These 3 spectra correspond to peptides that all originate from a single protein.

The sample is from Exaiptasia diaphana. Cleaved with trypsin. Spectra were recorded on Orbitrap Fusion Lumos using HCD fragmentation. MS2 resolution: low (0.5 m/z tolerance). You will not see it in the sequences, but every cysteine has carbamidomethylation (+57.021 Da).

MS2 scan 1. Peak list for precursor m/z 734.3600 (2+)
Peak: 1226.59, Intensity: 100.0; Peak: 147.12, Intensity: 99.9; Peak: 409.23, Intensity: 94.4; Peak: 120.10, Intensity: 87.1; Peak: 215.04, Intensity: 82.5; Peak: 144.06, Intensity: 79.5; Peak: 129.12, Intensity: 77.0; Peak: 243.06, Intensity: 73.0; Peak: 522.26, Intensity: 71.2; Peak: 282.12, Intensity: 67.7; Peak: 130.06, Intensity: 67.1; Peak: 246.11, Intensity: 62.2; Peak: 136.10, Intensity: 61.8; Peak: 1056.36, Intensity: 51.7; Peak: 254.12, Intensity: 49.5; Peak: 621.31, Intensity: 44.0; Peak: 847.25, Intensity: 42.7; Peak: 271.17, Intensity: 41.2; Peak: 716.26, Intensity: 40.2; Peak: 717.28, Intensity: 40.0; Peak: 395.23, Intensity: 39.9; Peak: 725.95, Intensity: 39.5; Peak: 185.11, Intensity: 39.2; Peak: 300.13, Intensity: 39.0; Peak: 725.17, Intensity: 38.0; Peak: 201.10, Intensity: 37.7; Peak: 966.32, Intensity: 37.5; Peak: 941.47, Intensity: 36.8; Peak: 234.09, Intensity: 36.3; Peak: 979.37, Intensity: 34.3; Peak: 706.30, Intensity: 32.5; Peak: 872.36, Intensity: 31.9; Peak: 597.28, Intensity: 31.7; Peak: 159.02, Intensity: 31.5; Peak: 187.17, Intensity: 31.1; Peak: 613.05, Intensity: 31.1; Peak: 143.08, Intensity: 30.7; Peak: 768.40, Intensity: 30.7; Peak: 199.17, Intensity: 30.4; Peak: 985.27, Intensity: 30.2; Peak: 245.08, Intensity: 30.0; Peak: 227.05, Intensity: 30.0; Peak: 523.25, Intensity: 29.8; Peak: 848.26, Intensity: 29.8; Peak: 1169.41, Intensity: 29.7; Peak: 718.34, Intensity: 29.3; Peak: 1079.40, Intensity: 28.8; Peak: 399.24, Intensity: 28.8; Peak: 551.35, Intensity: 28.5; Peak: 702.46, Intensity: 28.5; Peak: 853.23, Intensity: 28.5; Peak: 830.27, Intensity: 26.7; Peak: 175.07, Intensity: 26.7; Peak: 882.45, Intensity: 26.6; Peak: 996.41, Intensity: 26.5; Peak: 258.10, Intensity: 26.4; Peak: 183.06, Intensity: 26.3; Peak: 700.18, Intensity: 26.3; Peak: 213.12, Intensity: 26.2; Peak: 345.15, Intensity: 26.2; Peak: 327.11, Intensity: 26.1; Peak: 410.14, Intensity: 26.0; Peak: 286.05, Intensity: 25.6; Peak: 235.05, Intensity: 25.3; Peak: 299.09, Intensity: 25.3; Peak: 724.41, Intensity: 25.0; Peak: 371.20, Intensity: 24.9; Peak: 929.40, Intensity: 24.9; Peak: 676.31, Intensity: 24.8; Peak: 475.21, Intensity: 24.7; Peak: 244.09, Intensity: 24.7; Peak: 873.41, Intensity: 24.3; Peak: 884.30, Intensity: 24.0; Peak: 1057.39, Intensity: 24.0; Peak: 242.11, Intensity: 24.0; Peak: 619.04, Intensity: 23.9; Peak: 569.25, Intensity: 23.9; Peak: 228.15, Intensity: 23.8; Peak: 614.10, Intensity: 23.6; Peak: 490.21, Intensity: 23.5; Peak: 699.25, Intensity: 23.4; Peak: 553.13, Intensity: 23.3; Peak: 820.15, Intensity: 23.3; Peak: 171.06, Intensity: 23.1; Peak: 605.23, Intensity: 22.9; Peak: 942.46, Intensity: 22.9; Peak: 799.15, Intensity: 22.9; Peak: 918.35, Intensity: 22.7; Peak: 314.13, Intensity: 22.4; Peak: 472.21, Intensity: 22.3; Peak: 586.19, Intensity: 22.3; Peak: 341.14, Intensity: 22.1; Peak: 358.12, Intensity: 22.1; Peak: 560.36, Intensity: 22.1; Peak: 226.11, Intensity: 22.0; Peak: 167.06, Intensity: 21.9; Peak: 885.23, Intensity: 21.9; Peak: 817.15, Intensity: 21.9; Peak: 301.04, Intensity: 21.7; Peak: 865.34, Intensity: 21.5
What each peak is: {"147.12": "y1+ +K", "246.11": "y2+ +V", "409.23": "y3+ +Y", "522.26": "y4+ +I", "621.31": "y5+ +V", "768.40": "y6+ +F", "882.45": "y7+ +N", "996.41": "y8+ +N", "243.06": "b2+ +(ac)-AE", "358.12": "b3+ +D", "472.21": "b4+ +N", "586.19": "b5+ +N", "700.18": "b6+ +N", "847.25": "b7+ +F", "129.12": "y1-H2O+", "830.27": "b7-NH3+", "929.40": "b8-NH3+", "215.04": "a2+", "918.35": "a8+", "725.17": "p-H2O++", "120.10": "imm(F)", "136.10": "imm(Y)", "410.14": "y3+ isotope", "523.25": "y4+ isotope", "848.26": "b7+ isotope"}
Ranked matches:
- (ac)-AEDNNNFVIYVK, near certain

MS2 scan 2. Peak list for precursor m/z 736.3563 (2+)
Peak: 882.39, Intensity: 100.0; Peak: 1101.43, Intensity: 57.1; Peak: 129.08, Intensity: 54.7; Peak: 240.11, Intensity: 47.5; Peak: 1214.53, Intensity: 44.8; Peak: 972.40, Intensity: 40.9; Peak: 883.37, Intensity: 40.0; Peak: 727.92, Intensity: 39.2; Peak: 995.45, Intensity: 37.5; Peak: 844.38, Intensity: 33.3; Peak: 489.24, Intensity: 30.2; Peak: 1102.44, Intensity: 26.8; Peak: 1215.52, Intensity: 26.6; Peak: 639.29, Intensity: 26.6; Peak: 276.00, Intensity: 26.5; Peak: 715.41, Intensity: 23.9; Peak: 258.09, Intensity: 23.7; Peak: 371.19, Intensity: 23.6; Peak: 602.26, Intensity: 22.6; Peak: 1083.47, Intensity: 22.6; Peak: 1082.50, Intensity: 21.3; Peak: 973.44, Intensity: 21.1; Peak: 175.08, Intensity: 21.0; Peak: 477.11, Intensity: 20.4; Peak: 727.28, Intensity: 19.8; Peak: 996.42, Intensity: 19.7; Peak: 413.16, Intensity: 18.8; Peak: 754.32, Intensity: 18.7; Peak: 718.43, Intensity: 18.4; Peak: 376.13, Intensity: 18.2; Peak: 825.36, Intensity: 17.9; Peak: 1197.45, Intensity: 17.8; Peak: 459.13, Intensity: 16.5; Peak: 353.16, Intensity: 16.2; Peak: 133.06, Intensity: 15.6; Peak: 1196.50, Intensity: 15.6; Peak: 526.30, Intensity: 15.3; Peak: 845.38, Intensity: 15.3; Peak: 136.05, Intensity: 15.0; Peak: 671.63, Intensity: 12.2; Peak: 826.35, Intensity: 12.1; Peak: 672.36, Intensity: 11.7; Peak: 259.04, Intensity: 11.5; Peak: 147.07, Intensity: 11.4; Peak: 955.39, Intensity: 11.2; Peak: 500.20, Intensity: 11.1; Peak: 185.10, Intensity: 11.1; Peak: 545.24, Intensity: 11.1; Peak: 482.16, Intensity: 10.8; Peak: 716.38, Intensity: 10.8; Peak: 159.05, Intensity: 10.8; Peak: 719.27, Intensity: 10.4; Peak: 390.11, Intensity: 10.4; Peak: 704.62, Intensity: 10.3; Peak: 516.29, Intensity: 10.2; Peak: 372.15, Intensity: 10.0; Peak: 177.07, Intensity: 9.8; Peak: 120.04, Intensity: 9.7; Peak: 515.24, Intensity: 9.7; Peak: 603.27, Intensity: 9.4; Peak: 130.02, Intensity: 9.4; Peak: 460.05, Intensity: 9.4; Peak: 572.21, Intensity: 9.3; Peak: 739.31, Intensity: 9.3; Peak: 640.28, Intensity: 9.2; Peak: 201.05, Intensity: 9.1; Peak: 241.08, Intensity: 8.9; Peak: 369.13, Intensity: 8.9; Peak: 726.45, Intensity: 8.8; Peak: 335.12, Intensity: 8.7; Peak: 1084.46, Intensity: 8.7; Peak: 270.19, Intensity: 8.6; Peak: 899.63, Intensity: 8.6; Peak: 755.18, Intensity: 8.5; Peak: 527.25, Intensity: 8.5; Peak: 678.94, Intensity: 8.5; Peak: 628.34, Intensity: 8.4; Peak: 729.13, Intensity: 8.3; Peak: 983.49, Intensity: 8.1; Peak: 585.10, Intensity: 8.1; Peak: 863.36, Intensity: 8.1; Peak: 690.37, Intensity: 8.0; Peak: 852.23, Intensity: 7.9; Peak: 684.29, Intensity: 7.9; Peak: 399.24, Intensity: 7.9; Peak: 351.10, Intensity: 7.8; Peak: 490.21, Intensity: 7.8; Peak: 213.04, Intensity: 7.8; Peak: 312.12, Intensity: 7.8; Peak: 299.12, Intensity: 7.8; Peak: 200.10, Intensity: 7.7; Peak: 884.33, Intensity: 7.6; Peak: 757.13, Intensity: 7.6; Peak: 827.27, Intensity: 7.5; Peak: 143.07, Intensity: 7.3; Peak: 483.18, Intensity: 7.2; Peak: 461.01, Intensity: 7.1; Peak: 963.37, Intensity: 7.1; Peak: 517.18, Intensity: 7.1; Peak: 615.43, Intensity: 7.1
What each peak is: {"175.08": "y1+ +R", "312.12": "y2+ +H", "413.16": "y3+ +T", "526.30": "y4+ +I", "639.29": "y5+ +I", "754.32": "y6+ +D", "825.36": "y7+ +A", "882.39": "y8+ +G", "995.45": "y9+ +L", "1082.50": "y10+ +S", "1196.50": "y11+ +N", "678.94": "y12++ +C", "276.00": "b2+ +DC", "390.11": "b3+ +N", "477.11": "b4+ +S", "489.24": "y9-H2O++", "459.13": "b4-H2O+", "572.21": "b5-H2O+", "727.28": "p-H2O++", "640.28": "y5+ isotope", "755.18": "y6+ isotope", "826.35": "y7+ isotope", "883.37": "y8+ isotope", "996.42": "y9+ isotope"}
Ranked matches:
- DCNSLGADIITHR, near certain

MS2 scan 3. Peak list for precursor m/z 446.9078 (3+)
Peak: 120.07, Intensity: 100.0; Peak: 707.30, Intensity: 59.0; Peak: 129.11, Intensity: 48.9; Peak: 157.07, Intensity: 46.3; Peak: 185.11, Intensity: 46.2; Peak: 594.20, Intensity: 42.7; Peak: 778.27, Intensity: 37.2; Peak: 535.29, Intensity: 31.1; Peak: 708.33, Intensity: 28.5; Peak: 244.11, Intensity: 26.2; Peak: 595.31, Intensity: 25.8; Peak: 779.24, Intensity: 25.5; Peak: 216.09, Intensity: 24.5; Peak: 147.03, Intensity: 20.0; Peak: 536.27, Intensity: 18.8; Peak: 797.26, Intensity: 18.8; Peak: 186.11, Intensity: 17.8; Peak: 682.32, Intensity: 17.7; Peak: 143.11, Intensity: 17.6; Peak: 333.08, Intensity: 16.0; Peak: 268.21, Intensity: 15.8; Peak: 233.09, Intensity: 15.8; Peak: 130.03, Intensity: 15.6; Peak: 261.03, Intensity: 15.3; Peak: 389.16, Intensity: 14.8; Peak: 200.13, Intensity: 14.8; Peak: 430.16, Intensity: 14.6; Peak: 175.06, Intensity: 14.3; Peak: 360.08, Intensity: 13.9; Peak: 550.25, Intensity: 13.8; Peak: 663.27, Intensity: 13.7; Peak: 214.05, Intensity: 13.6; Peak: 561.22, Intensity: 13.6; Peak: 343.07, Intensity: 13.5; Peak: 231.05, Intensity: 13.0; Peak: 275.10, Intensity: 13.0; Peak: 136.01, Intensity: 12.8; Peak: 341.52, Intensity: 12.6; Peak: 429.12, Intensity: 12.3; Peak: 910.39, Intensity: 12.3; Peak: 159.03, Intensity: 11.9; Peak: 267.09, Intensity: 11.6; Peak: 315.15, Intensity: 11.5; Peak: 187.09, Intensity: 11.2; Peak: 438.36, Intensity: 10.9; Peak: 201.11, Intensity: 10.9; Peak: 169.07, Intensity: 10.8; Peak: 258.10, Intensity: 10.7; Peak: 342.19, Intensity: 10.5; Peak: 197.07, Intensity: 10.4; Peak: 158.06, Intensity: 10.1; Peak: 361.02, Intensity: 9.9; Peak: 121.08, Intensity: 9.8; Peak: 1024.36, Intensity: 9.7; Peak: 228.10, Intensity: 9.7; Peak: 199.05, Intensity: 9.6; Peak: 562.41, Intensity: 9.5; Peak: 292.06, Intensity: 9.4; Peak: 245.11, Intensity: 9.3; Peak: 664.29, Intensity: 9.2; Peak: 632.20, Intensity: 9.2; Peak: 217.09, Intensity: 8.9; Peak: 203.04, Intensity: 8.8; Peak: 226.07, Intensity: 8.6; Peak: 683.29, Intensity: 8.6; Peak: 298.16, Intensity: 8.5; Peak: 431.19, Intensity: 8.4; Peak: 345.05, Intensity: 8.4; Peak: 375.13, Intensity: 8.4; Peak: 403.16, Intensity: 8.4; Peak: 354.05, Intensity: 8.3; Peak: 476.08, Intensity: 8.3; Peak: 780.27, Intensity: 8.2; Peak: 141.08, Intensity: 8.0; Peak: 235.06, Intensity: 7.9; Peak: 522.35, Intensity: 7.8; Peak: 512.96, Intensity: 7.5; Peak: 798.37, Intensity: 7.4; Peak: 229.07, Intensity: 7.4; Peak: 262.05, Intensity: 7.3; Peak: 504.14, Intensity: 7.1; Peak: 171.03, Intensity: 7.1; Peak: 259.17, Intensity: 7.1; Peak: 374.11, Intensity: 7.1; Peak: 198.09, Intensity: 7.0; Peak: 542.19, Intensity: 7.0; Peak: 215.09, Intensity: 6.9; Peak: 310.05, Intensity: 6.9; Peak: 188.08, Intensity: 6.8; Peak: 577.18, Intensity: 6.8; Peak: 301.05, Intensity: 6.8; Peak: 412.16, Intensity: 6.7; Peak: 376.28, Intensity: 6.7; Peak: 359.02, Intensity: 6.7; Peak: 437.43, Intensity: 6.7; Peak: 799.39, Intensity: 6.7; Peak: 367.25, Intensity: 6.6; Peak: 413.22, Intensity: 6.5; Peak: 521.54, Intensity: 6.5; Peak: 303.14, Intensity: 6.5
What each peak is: {"147.03": "y1+ +K", "275.10": "y2+ +K", "438.36": "y3+ +Y", "535.29": "y4+ +P", "268.21": "y4++", "682.32": "y5+ +F", "797.26": "y6+ +D", "910.39": "y7+ +L", "512.96": "y8++ +N", "216.09": "b2+ +TN", "315.15": "b3+ +V", "429.12": "b4+ +N", "542.19": "b5+ +L", "129.11": "y1-H2O+", "258.10": "y2-NH3+", "199.05": "b2-NH3+", "412.16": "b4-NH3+", "342.19": "y5++ or y8+++", "120.07": "imm(F)", "136.01": "imm(Y)", "683.29": "y5+ isotope", "798.37": "y6+ isotope"}
Ranked matches:
- TNVNLDFPYKK, near certain

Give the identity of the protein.
GST C-terminal domain-containing protein (A0A913XX41).

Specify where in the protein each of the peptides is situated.
AEDNNNFVIYVK (2-13), DCNSLGADIITHR (18-30), TNVNLDFPYKK (55-65).

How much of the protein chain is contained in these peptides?
A total of 36 of 269 residues (13%).